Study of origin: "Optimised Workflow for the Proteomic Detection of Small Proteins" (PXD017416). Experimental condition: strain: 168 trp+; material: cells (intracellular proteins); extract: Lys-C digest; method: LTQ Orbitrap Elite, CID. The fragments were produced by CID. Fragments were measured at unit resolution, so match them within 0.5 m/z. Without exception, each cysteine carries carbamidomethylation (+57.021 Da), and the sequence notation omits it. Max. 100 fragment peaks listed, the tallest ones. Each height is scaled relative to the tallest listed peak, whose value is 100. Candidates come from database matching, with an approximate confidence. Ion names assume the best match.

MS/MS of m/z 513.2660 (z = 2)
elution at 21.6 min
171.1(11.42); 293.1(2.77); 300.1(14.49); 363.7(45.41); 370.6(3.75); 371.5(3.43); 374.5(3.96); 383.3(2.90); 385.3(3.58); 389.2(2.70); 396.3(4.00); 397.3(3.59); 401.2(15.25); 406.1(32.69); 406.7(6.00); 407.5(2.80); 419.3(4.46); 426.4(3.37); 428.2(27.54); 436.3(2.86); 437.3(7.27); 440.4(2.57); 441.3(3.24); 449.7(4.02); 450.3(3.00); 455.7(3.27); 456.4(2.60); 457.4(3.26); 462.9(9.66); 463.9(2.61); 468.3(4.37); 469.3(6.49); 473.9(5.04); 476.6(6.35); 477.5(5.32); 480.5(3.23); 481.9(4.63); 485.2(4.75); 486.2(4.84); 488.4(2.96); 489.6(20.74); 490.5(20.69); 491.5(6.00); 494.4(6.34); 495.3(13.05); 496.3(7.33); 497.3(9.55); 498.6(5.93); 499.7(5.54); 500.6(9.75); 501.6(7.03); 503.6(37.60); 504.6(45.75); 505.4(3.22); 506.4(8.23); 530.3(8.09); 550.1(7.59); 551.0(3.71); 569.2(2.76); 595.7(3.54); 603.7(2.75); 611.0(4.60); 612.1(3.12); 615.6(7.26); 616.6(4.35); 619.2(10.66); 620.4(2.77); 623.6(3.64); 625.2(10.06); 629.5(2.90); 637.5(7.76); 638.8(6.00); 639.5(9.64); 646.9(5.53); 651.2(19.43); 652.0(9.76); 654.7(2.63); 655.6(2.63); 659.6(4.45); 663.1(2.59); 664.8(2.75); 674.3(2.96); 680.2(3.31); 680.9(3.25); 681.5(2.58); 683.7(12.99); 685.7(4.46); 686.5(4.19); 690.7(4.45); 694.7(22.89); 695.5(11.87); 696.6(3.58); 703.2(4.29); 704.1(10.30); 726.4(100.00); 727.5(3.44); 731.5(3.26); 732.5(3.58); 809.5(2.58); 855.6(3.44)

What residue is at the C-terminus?
Glutamate (E).

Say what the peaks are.
mz,ion
401.2,y(3)
530.3,y(4)
726.4,y(6)
363.7,y(6)²⁺
428.2,y(7)²⁺
171.1,b(2)
300.1,b(3)
625.2,b(6)
504.6,parent-H2O²⁺
727.5,y(6)+i

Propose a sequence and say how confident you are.
  GLEPVEPRE, 99%